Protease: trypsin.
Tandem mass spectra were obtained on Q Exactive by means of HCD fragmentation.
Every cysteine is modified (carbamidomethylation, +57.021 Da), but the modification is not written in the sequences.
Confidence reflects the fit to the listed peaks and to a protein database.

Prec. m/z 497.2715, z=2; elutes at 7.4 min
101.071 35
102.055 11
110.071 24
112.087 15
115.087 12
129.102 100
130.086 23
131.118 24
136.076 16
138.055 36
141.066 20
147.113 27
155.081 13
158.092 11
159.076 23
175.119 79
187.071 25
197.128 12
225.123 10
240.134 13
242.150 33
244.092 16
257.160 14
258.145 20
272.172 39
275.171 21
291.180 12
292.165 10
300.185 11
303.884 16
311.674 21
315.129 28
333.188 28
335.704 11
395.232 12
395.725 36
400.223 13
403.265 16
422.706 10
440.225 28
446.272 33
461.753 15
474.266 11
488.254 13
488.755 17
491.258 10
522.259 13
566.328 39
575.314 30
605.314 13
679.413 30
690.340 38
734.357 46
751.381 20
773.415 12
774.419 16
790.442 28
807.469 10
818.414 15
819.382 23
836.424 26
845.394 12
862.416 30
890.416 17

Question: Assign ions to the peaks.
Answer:
- y1 +K, 147.113
- y2 +Q, 275.171
- y3 +K, 403.265
- y4 +Y, 566.328
- y5 +L, 679.413
- y6 +Q, 807.469
- y7^2 +D, 461.753
- b2 +AD, 187.071
- b3 +Q, 315.129
- y1-18, 129.102
- y1-17, 130.086
- y2-18, 257.160
- y2-17, 258.145
- y6-17, 790.442
- y6-17^2, 395.725
- a2, 159.076
- precursor-17^2, 488.755
- Imm-Q, 101.071
- Imm-Y, 136.076

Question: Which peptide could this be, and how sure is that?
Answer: ADQLYKQK
How sure: 0.99

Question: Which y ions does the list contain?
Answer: y1, y2, y3, y4, y5, y6 and y7.

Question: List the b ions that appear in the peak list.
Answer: b2 and b3.

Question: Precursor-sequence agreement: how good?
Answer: The calculated m/z equals 497.2718; accordingly, the error equals -0.7 ppm.

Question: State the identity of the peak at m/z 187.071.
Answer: The ion observed at m/z 187.071 is b2. It represents the first 2 residues (AD), charge 1+.